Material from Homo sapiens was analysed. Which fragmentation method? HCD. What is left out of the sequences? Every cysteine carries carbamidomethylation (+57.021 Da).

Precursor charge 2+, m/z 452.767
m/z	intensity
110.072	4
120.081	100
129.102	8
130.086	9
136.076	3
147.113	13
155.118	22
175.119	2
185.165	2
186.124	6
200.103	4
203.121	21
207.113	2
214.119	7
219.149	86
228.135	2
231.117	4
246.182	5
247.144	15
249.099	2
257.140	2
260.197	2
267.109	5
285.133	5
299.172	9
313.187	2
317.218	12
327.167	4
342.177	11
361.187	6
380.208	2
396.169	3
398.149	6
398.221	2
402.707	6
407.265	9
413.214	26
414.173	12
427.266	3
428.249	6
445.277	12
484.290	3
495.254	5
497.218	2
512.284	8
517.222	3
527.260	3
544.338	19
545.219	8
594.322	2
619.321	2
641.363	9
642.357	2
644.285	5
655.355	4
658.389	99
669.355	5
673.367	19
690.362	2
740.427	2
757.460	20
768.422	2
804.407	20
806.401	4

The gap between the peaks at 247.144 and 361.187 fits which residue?
The spacing comes out at 114.043. That corresponds to asparagine (N), residue mass 114.043.

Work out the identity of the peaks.
imm(F) at 120.08 | y6 at 658.39 | a2 at 219.15 | int. NVQA at 413.21 | y7 at 757.46 | b2 at 247.14 | y1 at 147.11 | y3 at 317.22 | y4 at 445.28 | int. NVQ at 342.18 | y1-NH3 at 130.09 | y6-NH3 at 641.36 | int. VQA at 299.17 | y1-H2O at 129.10 | int. VN at 214.12 | y4-NH3 at 428.25 | b3 at 361.19 | int. VN-CO at 186.12 | y2 at 246.18 | int. QA at 200.10 | y4-H2O at 427.27 | int. VQ at 228.14 | y7-NH3 at 740.43 | int. VNV at 313.19

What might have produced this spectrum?
1. FVNVQAVK [99%]

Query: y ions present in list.
y1, y2, y3, y4, y6 and y7.